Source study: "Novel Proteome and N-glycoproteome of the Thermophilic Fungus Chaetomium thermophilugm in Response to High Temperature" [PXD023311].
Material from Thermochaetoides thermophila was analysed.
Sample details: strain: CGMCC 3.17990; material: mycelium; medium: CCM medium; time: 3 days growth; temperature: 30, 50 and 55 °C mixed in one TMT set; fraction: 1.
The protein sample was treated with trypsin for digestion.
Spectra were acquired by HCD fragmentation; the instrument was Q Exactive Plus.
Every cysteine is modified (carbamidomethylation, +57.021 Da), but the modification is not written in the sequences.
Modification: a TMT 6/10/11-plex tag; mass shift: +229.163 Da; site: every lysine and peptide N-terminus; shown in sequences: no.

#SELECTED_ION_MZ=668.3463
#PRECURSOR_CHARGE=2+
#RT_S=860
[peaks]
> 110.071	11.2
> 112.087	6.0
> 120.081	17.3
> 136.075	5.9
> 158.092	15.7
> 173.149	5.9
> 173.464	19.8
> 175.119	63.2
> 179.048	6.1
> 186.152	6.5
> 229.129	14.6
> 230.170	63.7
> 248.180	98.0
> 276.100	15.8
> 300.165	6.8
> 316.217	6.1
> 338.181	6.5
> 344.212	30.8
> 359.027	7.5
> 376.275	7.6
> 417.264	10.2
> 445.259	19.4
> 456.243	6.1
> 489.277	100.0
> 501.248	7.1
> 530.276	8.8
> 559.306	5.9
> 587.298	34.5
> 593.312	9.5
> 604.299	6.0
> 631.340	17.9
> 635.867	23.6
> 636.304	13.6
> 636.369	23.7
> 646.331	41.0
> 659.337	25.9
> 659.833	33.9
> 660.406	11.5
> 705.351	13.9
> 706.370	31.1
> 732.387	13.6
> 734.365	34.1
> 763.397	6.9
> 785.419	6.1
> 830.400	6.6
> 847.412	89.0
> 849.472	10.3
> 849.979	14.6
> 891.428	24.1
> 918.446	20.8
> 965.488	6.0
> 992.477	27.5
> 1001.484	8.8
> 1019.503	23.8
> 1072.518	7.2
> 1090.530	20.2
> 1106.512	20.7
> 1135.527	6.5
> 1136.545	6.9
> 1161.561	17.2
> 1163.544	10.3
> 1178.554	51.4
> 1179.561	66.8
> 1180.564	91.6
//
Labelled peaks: 175.12: y1 | 489.28: y5 | 604.30: y6 | 705.35: y7 | 891.43: y8 | 992.48: y9 | 344.21: b1 | 445.26: b2 | 631.34: b3 | 732.39: b4 | 847.41: b5 | 918.45: b6 | 1019.50: b7 | 1090.53: b8 | 1161.56: b9 | 158.09: y1-NH3 | 229.13: y2-NH3 | 300.17: y3-NH3 | 1001.48: b7-H2O | 1072.52: b8-H2O | 316.22: a1 | 417.26: a2 | 659.34: precursor-H2O(2+) | 659.83: precursor-NH3(2+) | 112.09: Imm-R-NH3 | 230.17: cleaved tag
Assignment: NTWTDATAAR - 0.99
Modified residues: only the fixed ones
Chemical formula: C54[13C]4H91N16[15N]O19
Theoretical neutral mass: 1334.6782 Da
Mass error: -0.1 ppm
Bond coverage: 9 of 9
From protein: DNA-directed RNA polymerase subunit (CTHT_0045300, G0S9C1)
Precursor neutral mass: 1334.678 Da
Residues the ladder does not order: none